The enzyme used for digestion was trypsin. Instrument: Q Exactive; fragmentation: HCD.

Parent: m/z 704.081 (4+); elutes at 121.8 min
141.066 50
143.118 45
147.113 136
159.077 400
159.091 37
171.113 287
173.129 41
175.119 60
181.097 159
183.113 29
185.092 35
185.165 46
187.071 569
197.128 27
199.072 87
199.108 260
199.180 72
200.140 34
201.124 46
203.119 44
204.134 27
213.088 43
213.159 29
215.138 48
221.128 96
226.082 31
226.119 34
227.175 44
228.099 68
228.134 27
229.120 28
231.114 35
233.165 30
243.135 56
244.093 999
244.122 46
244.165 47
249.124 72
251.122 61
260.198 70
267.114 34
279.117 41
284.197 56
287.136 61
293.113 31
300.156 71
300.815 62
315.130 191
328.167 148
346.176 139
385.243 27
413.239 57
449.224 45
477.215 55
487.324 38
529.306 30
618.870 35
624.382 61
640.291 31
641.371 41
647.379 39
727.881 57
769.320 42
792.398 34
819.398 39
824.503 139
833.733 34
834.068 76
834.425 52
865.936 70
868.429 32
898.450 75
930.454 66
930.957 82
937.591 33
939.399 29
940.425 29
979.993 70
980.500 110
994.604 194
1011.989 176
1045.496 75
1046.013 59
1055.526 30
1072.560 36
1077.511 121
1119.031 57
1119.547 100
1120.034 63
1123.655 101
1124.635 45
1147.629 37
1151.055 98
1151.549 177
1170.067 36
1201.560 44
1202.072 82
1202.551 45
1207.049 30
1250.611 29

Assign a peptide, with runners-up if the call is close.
{"DAGAPTFMYEFEYRPSFVSAM[Oxidation]RPK": "99%"}

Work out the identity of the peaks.
* 147.11 = y_1
* 159.08 = a_2
* 187.07 = b_2
* 226.08 = b_3-H2O
* 226.12 = internal GAP
* 244.09 = b_3
* 244.17 = y_2
* 287.14 = a_4
* 315.13 = b_4
* 328.17 = internal PTF-H2O
* 346.18 = internal PTF
* 477.22 = internal PTFM
* 641.37 = y_6-CH4SO
* 727.88 = y_12^2+
* 769.32 = internal PTFMYE
* 792.40 = y_13^2+
* 833.73 = y_20^3+
* 834.07 = y_20^3+ isotope
* 865.94 = y_14^2+
* 930.45 = y_15^2+
* 930.96 = y_15^2+ isotope
* 979.99 = y_16-CH4SO^2+
* 980.50 = y_16-CH4SO^2+ isotope
* 1011.99 = y_16^2+
* 1077.51 = y_17^2+
* 1151.06 = y_18^2+
* 1151.55 = y_18^2+ isotope
* 1201.56 = y_19^2+
* 1202.07 = y_19^2+ isotope
Probable second peptide in the scan: LGIEGLSLHNILK (2+), giving b_2 171.11, y_2 260.20, b_3 284.20, b_4 413.24, y_4 487.32, y_5 624.38, y_7 824.50, y_9 994.60